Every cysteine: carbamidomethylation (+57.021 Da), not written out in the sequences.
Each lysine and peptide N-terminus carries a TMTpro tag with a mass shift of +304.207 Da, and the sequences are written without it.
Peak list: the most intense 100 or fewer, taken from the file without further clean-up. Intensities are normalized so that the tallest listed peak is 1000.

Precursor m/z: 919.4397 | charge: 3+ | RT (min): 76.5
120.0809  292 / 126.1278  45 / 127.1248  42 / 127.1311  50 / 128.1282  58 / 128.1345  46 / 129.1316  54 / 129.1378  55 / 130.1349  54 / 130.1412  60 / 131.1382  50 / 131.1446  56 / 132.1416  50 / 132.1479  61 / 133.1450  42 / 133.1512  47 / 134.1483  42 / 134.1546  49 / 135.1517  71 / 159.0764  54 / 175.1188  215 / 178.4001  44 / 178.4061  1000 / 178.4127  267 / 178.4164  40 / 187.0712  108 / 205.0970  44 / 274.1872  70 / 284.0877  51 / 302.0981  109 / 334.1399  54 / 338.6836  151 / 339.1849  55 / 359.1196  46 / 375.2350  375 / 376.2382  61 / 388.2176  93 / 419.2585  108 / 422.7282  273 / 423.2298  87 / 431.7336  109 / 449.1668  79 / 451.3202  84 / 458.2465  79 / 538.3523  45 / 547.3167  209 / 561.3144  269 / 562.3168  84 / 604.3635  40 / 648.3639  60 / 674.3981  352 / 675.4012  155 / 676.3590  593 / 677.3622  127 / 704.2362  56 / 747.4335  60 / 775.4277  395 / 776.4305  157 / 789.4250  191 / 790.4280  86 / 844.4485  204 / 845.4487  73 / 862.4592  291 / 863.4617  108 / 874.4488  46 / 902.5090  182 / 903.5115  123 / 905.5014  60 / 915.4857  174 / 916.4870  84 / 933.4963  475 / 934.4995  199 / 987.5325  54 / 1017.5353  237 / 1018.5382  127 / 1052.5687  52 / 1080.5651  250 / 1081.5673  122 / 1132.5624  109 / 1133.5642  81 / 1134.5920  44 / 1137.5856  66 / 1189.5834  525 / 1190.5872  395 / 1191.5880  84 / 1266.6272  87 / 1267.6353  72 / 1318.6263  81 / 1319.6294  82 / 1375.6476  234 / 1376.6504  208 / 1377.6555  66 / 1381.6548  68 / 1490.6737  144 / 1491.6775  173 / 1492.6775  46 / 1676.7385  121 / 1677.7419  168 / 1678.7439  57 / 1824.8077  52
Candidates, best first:
#1 NQEVSAFGEDGEGDDLDLWTVR 99%
PTMs: only the fixed ones; Formula: C112[13C]7H179N29[15N]2O44; Error: +2.7 ppm; Bonds covered: 21 of 21; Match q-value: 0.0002; Protein's organism: Homo sapiens; Specificity: one end was not made by the enzyme
Matched peaks: 120.08: Imm-F | 126.13: reporter ion | 127.12: reporter ion | 127.13: reporter ion | 128.13: reporter ion | 128.13: reporter ion | 129.13: reporter ion | 129.14: reporter ion | 130.13: reporter ion | 130.14: reporter ion | 131.14: reporter ion | 131.14: reporter ion | 132.14: reporter ion | 132.15: reporter ion | 133.15: reporter ion | 133.15: reporter ion | 134.15: reporter ion | 134.15: reporter ion | 135.15: reporter ion | 159.08: SA internal | 175.12: y_1 | 187.07: GE internal | 205.10: FG internal | 274.19: y_2 | 284.09: GED-H2O internal | 302.10: GED internal | 334.14: FGE internal | 359.12: GEDG internal | 375.24: y_3 | 376.24: y_3+i | 419.26: b_1 | 449.17: FGED internal | 547.32: b_2 | 561.31: y_4 | 562.32: y_4+i | 648.36: a_3 | 674.40: y_5 | 675.40: y_5+i | 676.36: b_3 | 677.36: b_3+i | 747.43: a_4 | 775.43: b_4 | 776.43: b_4+i | 789.43: y_6 | 790.43: y_6+i | 844.45: b_5-H2O | 845.45: b_5-H2O+i | 862.46: b_5 | 863.46: b_5+i | 902.51: y_7 | 903.51: y_7+i | 905.50: a_6 | 915.49: b_6-H2O | 916.49: b_6-H2O+i | 933.50: b_6 | 934.50: b_6+i | 1017.54: y_8 | 1018.54: y_8+i | 1052.57: a_7 | 1080.57: b_7 | 1081.57: b_7+i | 1132.56: y_9 | 1133.56: y_9+i | 1137.59: b_8 | 1189.58: y_10 | 1190.59: y_10+i | 1191.59: y_10+2i | 1266.63: b_9 | 1267.64: b_9+i | 1318.63: y_11 | 1319.63: y_11+i | 1375.65: y_12 | 1376.65: y_12+i | 1377.66: y_12+2i | 1381.65: b_10 | 1490.67: y_13 | 1491.68: y_13+i | 1492.68: y_13+2i | 1676.74: y_15 | 1677.74: y_15+i | 1678.74: y_15+2i

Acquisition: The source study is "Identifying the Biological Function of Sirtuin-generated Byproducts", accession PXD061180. Organism(s): Homo sapiens. The sample: strain: HCT116; material: cell lysate; extract: soluble fraction after 48-58 °C heat gradient; multiplexed treatments: water control, O-acetyl-ADP-ribose, ADP-ribose, nicotinamide, NAD, AMP (1 mM each). The peptides come from proteins digested with trypsin. Spectra were recorded on Orbitrap Fusion Lumos using HCD fragmentation.